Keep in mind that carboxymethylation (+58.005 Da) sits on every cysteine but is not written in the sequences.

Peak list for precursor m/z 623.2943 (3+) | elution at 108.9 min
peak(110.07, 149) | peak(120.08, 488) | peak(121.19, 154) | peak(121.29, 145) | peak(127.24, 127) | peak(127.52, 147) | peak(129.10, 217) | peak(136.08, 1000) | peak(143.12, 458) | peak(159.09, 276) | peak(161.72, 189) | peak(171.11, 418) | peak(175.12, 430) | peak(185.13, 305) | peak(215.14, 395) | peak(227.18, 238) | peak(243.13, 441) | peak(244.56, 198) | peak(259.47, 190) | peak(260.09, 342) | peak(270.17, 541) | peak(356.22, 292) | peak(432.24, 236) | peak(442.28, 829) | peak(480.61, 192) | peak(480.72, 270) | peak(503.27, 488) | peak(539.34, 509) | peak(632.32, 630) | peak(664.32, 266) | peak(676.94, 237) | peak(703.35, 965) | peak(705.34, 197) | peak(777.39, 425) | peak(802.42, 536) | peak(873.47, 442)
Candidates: {"AVCM(ox)LSNTTAVAEAWAR": 0.99}
Mods: oxidation on M4
Calculated mass: 1866.8604 Da
Precursor mass error: +0.3 ppm
Matched intensity: 29%
Bonds covered: 6 of 16
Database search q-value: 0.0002
Protein's organism: Homo sapiens
Measured neutral mass: 1866.861 Da
Order taken from the database: A1-V2, C3-A10, A12-E13, W15-A16
Fragment assignments: a2 (143.12); W immonium (159.09); b2 (171.11); y1 (175.12); y3 (432.24); y4 (503.27); y6 (703.35); y7 (802.42)

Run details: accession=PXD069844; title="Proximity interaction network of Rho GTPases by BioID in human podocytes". This sample is of Homo sapiens origin. Recorded for this sample: material: immortalized podocytes, streptavidin pulldown. Proteins were cut into peptides with trypsin. The measurements were made on Orbitrap Fusion.